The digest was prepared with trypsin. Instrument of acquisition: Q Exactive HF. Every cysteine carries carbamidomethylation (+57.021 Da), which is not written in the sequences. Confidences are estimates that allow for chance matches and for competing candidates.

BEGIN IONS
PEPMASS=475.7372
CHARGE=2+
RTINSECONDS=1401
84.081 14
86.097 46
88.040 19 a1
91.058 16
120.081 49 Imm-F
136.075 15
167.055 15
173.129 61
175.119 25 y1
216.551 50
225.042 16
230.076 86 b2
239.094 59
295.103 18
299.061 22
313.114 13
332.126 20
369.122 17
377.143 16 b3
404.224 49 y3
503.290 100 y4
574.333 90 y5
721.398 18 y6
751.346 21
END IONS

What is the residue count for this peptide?
8 residues long.

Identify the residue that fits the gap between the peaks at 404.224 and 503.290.
The spacing of 99.066 matches valine (V), whose residue mass is 99.068.

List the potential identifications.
{"DNFAVTQR": "very strong"}